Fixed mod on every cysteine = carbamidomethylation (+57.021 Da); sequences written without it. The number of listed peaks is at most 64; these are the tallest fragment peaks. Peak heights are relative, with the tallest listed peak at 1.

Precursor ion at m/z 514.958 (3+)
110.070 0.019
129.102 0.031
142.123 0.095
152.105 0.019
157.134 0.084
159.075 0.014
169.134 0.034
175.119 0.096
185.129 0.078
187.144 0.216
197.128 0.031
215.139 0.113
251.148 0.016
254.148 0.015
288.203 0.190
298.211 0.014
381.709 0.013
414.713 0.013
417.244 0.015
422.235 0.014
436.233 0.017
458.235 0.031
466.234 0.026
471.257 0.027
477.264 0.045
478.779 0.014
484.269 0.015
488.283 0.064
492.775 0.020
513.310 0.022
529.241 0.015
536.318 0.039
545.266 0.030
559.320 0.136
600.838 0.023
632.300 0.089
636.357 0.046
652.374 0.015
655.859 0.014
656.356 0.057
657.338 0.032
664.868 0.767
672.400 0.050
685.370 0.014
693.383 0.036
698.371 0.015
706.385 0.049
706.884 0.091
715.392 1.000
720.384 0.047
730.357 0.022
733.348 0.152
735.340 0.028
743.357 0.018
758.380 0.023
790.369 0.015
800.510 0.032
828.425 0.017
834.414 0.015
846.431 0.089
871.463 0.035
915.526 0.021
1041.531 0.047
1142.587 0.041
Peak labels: 157.13 internal-LA-CO, 159.08 internal-TG, 175.12 y1, 185.13 internal-LA, 187.14 a2, 197.13 b2-H2O, 215.14 b2, 254.15 b3-H2O, 288.20 y2, 417.24 y3, 436.23 b8²⁺, 471.26 y4-NH3, 477.26 y13³⁺, 484.27 b9-NH3²⁺, 488.28 y4, 492.78 b9²⁺, 536.32 y9²⁺, 559.32 y5, 600.84 y10²⁺, 636.36 y11²⁺, 655.86 y12-H2O²⁺, 656.36 y12-NH3²⁺, 664.87 y12²⁺, 672.40 y6, 706.39 y13-H2O²⁺, 706.88 y13-NH3²⁺, 715.39 y13²⁺, 871.46 b8, 915.53 y8
Best hit: ITGAERDKLAAELR (near certain, 99%)
Mods: none | Calculated monoisotopic mass: 1541.8526 Da | Intensity explained: 74% | Backbone bonds with an ion: 12 of 13 | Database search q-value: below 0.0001 | Source protein: Transcriptional regulator (FRAAL4541, Q0RH50) | Location: 10-23 | Species: Frankia alni | Stretches of unproven order: D7-K8

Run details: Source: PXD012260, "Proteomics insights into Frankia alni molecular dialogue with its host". The specimen is from Frankia alni ACN14a. Sample details: strain: ACN14a. Proteolysis was carried out with trypsin. For these measurements the instrument was Q Exactive.